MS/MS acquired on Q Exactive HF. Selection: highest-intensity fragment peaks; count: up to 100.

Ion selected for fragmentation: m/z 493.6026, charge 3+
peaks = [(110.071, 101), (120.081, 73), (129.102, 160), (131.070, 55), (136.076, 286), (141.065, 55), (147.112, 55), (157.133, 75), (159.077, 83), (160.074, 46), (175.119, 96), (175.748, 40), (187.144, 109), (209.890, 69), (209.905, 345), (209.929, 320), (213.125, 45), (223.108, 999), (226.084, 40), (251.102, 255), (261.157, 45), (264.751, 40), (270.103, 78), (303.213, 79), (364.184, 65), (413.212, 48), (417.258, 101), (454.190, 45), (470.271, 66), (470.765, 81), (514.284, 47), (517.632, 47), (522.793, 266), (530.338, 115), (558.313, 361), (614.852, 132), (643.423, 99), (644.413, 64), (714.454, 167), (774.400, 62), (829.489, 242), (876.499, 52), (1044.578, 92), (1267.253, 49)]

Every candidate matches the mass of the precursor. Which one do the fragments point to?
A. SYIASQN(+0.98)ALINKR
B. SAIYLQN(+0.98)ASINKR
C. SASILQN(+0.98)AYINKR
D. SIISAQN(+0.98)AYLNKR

A

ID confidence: 95%
Annotated peaks:
136.076: Imm-Y
141.065: internal AS-H2O
159.077: internal AS
175.119: y(1)
223.108: a(2)
251.102: b(2)
303.213: y(2)
364.184: b(3)
417.258: y(3)
470.765: y(8)-NH3++
514.284: y(9)-NH3++
522.793: y(9)++
530.338: y(4)
558.313: y(10)++
614.852: y(11)++
643.423: y(5)
714.454: y(6)
829.489: y(7)
1044.578: y(9)